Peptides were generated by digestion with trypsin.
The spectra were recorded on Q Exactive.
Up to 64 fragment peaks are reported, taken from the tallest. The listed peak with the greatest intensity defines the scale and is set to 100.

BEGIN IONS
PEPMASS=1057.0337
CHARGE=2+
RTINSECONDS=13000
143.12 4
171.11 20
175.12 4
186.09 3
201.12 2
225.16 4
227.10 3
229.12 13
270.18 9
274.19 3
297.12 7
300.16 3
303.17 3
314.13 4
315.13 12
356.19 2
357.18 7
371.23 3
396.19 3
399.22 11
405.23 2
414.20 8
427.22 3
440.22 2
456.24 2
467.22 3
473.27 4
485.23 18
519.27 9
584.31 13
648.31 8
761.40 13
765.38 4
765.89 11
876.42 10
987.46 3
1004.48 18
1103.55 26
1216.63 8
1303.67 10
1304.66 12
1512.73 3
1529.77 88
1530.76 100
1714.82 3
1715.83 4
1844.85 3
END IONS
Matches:
1) VAVEGQPESIVQDIENMVR | very strong
Modified residues: none | Elemental formula: C89H149N25O32S | Precursor error: +0.3 ppm | Bonds covered: 16 of 18 | From protein: Dynamin-related protein (SHCRBa_165_I15_R_180, A0A059Q333) | Protein positions: 148-166 | Residues whose order the peaks leave open: V1-A2, P7-E8
Ions assigned: {"a2": 143.12, "b2": 171.11, "y1": 175.12, "int. GQ": 186.09, "int. SI": 201.12, "int. PE": 227.10, "int. VE": 229.12, "b3": 270.18, "y2": 274.19, "int. EGQ-H2O": 297.12, "int. AVE": 300.16, "int. PES": 314.13, "int. EGQ": 315.13, "int. QDI": 357.18, "a4": 371.23, "b4": 399.22, "y3": 405.23, "int. VEGQ": 414.20, "int. PESI": 427.22, "b5": 456.24, "y4": 519.27, "b6": 584.31, "y5": 648.31, "y6": 761.40, "y13²⁺": 765.38, "y7": 876.42, "y8-NH3": 987.46, "y8": 1004.48, "y9": 1103.55, "y10": 1216.63, "y11": 1303.67, "y11 iso1": 1304.66, "y13-NH3": 1512.73, "y13": 1529.77, "y13 iso1": 1530.76, "y15": 1714.82, "y15 iso1": 1715.83}